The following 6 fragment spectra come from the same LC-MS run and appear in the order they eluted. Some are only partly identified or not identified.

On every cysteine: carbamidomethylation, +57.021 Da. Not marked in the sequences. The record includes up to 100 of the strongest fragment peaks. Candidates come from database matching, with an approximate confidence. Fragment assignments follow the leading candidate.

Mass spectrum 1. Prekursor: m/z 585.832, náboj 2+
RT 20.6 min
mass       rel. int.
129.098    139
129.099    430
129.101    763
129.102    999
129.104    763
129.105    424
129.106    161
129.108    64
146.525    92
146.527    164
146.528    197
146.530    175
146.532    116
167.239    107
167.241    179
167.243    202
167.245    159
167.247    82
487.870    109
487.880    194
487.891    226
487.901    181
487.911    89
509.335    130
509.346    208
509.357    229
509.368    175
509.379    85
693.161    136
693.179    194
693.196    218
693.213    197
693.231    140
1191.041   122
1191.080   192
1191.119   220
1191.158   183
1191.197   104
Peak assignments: none
Matches: no peptide assigned

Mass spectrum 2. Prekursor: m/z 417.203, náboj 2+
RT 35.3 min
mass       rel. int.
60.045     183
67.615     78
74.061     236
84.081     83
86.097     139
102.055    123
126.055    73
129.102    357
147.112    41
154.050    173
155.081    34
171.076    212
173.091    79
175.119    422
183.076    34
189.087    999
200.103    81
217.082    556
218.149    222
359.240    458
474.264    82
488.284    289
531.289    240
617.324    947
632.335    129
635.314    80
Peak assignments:
60.045  a1+
86.097  imm L/I
102.055  imm E
175.119  y1+
189.087  a2+
217.082  b2+
359.240  y3+
488.284  y4+
617.324  y5+
Matches:
1) SEEEAIR: 75%

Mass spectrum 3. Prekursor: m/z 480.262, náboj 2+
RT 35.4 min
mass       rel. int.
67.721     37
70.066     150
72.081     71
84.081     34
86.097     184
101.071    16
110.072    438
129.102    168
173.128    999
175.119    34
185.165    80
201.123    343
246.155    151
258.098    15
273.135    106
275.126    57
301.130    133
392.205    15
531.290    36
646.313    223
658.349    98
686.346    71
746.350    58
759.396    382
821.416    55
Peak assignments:
86.097  imm L/I
101.071  imm Q
173.128  a2+
175.119  y1+
201.123  b2+
531.290  y4+
646.313  y5+
759.396  y6+
Matches:
1) SLLDQLDR: 75%

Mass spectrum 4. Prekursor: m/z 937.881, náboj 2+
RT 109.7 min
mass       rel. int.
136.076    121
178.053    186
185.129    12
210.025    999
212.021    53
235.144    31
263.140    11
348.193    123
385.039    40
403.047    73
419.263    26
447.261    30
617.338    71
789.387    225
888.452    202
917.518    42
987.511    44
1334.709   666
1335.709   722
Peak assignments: none
Matches: no peptide assigned

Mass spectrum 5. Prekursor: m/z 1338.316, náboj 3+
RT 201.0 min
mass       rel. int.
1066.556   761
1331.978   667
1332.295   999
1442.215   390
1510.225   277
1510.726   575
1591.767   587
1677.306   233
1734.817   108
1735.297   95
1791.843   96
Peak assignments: none
Matches: unknown

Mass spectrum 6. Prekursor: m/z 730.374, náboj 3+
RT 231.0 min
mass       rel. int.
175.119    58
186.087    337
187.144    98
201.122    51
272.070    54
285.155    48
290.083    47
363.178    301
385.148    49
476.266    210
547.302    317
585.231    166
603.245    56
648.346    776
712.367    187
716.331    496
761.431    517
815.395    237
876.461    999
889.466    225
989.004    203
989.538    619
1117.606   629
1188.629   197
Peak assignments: none
Matches: unassigned

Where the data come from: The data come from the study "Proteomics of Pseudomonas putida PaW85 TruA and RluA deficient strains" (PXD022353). The sample was sourced from Pseudomonas putida KT2440. Sample details: strain: PaW85 (KT2440 isogenic); material: whole cells; genotype: truA deletion; medium: M9 glucose + casamino acids; time: mid-log phase. Proteins were cut into peptides with trypsin. Tandem mass spectra were obtained on LTQ Orbitrap XL.